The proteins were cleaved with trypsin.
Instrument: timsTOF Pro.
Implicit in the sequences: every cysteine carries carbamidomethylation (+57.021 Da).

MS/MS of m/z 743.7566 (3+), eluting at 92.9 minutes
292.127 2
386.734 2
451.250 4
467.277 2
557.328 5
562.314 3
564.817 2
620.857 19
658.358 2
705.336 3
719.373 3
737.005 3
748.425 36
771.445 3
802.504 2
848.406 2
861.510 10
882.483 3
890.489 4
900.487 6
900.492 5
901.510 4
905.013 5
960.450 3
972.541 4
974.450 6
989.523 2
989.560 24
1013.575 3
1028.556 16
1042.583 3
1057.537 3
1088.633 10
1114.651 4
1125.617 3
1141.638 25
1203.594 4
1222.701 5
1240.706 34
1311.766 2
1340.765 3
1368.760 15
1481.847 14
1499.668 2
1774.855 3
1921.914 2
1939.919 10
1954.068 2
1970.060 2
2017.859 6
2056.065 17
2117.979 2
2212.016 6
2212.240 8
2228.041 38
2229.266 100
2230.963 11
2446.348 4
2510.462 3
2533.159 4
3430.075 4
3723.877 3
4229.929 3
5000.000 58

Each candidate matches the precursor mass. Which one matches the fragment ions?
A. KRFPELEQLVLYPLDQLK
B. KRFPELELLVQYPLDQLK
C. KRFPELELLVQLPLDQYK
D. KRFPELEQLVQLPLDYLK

Choice D, KRFPELEQLVQLPLDYLK. Matched b and y fragment ions: 10 for A, 5 for B, 4 for C and 14 for D.

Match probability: 0.99
Ion assignments: b(9)-H2O^2+ (562.31), b(10)^2+ (620.86), b(5) (658.36), y(6) (748.43), b(6) (771.45), y(7) (861.51), b(7)-H2O (882.48), y(15)-H2O^2+ (890.49), b(7) (900.49), y(8)-NH3 (972.54), y(8) (989.56), b(8) (1028.56), y(17)-NH3^2+ (1042.58), y(9) (1088.63), b(9) (1141.64), b(10)-H2O (1222.70), b(10) (1240.71), y(11)-H2O (1311.77), a(11) (1340.77), b(11) (1368.76), b(12) (1481.85), b(16) (1970.06), precursor (2229.27)